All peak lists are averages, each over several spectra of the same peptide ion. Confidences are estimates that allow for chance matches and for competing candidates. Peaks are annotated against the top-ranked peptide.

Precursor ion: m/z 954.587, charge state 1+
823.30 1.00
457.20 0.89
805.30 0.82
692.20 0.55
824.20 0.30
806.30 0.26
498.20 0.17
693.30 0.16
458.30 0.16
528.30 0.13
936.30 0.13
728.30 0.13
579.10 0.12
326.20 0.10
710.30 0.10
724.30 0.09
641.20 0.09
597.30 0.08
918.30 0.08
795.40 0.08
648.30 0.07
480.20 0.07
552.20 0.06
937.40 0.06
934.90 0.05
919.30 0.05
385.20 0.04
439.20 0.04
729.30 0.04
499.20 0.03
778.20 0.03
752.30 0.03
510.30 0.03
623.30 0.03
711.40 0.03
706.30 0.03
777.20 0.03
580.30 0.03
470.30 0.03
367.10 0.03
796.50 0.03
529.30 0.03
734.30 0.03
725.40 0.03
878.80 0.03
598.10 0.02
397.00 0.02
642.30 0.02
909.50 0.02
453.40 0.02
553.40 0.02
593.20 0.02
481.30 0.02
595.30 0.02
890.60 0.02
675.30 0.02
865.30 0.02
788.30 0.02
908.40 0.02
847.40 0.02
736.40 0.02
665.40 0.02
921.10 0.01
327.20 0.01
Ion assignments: 457.20 = y4, 528.30 = y5, 641.20 = y6, 728.30 = y7, 498.20 = b5, 724.30 = b7, 823.30 = b8, 710.30 = y7-H2O, 480.20 = b5-H2O, 706.30 = b7-H2O, 805.30 = b8-H2O, 458.30 = y4 M+1, 481.30 = b5-H2O M+1, 499.20 = b5 M+1, 529.30 = y5 M+1, 642.30 = y6 M+1, 711.40 = y7-H2O M+1, 725.40 = b7 M+1, 729.30 = y7 M+1, 806.30 = b8-H2O M+1, 824.20 = b8 M+1
Sequence: IISLAPEVL
P(correct): 99%
Lower-ranked matches: nothing close
Modifications: none | Matched intensity: 66% | Species: Escherichia coli

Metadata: Sample source (organism): Escherichia coli. The experiment used CID for fragmentation. The fragment scans are low resolution (about ±0.5 m/z).